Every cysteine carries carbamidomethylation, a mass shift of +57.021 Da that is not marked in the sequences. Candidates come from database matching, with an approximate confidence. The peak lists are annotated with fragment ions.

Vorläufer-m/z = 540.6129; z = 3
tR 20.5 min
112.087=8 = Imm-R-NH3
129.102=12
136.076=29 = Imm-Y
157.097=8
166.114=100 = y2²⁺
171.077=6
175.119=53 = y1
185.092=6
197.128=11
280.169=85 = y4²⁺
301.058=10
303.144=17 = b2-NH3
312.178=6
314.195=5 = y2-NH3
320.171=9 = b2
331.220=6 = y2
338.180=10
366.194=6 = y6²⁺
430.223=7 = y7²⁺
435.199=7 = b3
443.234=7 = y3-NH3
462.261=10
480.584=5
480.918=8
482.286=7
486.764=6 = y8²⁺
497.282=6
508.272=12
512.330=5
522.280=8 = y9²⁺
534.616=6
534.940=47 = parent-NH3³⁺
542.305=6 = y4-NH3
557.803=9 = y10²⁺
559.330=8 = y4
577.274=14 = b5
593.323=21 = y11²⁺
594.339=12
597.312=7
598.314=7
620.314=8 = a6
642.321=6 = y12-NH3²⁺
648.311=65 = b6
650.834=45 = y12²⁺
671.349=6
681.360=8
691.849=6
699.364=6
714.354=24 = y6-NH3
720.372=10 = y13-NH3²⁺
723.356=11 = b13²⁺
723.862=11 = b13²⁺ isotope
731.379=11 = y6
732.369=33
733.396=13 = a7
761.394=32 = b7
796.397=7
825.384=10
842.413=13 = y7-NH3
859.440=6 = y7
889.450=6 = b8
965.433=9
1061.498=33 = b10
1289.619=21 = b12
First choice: YRDAAALQGDVERR
Match confidence: almost certain
Modified residues: none | Elemental formula: C67H110N24O23 | Theoretical neutral mass: 1618.8176 Da | Error: -0.4 ppm | Protein match: Uncharacterized protein (FRAAL1215, Q0RRE3) | Position in protein: 22-35 | Neutral mass: 1618.817 Da | Order not shown by the fragments: Y1-R2, G9-D10, V11-E12

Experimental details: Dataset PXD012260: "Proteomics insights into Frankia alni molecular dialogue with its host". The sample is from Frankia alni ACN14a. Sample conditions: strain: ACN14a. Digestion of the proteins employed trypsin. Data were collected on Q Exactive.